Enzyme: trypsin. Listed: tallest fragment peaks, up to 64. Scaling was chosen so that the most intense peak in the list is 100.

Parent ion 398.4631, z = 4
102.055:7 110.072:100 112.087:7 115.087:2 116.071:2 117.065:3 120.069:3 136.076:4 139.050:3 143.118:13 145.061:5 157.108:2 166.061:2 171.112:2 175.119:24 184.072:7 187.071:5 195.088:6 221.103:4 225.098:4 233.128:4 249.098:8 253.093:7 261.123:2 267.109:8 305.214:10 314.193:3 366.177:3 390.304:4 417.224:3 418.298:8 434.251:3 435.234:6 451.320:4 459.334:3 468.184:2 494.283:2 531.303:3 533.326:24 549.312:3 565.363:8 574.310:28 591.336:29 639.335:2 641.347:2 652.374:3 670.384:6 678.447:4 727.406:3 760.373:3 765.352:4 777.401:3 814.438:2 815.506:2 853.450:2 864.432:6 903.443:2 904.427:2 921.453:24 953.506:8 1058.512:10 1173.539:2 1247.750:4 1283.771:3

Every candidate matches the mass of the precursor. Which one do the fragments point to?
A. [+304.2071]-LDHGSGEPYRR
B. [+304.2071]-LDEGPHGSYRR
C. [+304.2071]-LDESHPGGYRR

Answer: A ([+304.2071]-LDHGSGEPYRR). A count of matched b and y ions gives 13 for A, 7 for B and 6 for C.

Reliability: 0.99
Ion assignments:
immonium H: 110.072
y4: 591.336
y4-NH3: 574.310
y1: 175.119
b2: 533.326
y8: 921.453
cleaved tag: 305.214
y9: 1058.512
b1: 418.298
immonium R-NH3: 112.087
immonium E: 102.055
int DH: 253.093
y7: 864.432
int HG: 195.088
b3: 670.384
int GE: 187.071
int GS: 145.061
int PY-CO: 233.128
a1: 390.304
int DH-CO: 225.098
immonium Y: 136.076
int GS-CO: 117.065
b4: 727.406
y6: 777.401
y2-NH3: 314.193
b3-H2O: 652.374
y6-NH3: 760.373
int PYR: 417.224
y10: 1173.539
y1-H2O: 157.108
int PY: 261.123
b6-H2O: 853.450
y8-H2O: 903.443
y8-NH3: 904.427
y3: 494.283
b5: 814.438